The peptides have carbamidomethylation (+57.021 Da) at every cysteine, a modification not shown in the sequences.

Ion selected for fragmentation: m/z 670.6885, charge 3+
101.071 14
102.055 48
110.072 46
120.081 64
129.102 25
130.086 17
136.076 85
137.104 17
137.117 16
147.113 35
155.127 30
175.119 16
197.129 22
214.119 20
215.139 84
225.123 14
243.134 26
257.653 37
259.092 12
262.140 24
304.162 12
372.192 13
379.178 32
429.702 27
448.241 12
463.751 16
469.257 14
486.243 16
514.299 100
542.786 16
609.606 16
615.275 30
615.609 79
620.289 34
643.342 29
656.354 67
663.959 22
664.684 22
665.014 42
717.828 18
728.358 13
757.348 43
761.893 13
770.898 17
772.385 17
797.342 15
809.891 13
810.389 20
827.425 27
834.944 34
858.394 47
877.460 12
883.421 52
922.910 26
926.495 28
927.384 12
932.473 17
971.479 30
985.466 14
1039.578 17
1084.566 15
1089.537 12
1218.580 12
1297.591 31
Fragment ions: 147.113 (y1 +K); 262.140 (y2 +D); 448.241 (y4 +SV); 620.289 (y6 +GD); 757.348 (y7 +H); 379.178 (y7^2); 858.394 (y8 +T); 429.702 (y8^2); 971.479 (y9 +L); 486.243 (y9^2); 1084.566 (y10 +L); 542.786 (y10^2); 770.898 (y14^2); 834.944 (y15^2 +K); 214.119 (b2 +[Carbamyl]-GL); 728.358 (b6); 827.425 (b7 +V); 926.495 (b8 +V); 463.751 (b8^2); 1039.578 (b9 +L); 932.473 (b17^2); 129.102 (y1-18); 130.086 (y1-17); 761.893 (y14-18^2); 664.684 (precursor-18^3); 665.014 (precursor-17^3); 101.071 (imm Q); 102.055 (imm E); 110.072 (imm H)
Possible peptides:
1) [Carbamyl]-GLQKEEVVLLTHGDSVDK	99%
Modifications: carbamylation on the N-terminus
Theoretical neutral mass: 2009.0429 Da
Share of listed intensity explained: 41%
Bonds covered: 13 of 17
From protein: GMP synthase [glutamine-hydrolyzing] (GMPS, P49915)
Organism: Homo sapiens
Precursor neutral mass: 2009.044 Da
Order not shown by the fragments: G1-L2, G13-D14, S15-V16

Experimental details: The biological source of the sample is Homo sapiens. The sample: material: cells; strain: 143B.TK- and its rho0 derivative (mixed); method: SILAC labelling, Q Exactive; silac mix: rho0 cells versus parental 143B.TK- cells. Proteolysis: trypsin. Method used for fragmentation: HCD.